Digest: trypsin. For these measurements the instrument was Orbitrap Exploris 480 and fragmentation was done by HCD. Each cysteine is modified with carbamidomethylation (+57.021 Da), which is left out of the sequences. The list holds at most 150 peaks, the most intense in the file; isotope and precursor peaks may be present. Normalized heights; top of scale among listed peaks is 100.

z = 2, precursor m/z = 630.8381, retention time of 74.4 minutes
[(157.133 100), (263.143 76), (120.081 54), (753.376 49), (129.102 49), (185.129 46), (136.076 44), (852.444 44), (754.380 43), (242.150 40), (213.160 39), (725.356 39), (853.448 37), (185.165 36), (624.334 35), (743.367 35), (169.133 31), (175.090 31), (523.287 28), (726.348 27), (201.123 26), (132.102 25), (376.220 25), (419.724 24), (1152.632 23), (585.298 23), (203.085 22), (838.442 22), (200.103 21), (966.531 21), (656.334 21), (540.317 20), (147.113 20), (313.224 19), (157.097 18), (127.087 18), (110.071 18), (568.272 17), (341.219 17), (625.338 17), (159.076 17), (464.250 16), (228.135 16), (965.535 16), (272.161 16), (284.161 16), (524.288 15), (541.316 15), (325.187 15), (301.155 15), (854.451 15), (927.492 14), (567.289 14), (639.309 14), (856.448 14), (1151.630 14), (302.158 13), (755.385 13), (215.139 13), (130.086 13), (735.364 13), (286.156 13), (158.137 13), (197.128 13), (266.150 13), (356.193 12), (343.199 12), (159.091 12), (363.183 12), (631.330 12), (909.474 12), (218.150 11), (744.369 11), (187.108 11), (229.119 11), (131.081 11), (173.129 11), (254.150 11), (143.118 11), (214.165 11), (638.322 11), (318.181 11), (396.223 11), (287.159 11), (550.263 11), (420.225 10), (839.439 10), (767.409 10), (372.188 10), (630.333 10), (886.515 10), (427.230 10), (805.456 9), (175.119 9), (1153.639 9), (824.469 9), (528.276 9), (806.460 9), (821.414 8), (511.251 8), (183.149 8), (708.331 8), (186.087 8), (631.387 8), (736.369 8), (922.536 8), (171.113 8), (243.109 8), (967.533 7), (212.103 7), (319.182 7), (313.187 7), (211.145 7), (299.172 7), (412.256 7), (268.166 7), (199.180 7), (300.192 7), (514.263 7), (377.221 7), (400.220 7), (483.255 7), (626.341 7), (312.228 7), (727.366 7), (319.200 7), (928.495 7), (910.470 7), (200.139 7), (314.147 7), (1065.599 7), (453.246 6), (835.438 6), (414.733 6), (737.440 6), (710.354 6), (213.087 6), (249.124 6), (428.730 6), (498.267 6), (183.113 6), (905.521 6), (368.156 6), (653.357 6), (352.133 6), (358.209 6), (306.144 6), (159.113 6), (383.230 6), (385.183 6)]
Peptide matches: {"SALQNAASIAAML": "90%"}
Chemical formula: C53H93N15O18S; Neutral mass: 1259.662 Da; Order taken from the database: S1-A2
What each peak is: a(2) (131.081), y(1) (132.102), b(2) (159.076), b(3)-H2O (254.150), y(2) (263.143), b(3) (272.161), int ALQ (313.187), int QNA (314.147), int AASI (343.199), int LQN (356.193), int QNAA (385.183), b(4) (400.220), int ALQN (427.230), b(5) (514.263), b(6)-H2O (567.289), b(6)-NH3 (568.272), b(6) (585.298), b(7)-H2O (638.322), b(7)-NH3 (639.309), b(7) (656.334), b(8)-H2O (725.356), b(8)-NH3 (726.348), b(8) (743.367), b(8) isotope (744.369), b(9)-H2O (838.442), b(9)-H2O isotope (839.439), b(9) (856.448), b(10)-H2O (909.474), b(10)-H2O isotope (910.470), b(10) (927.492), b(10) isotope (928.495)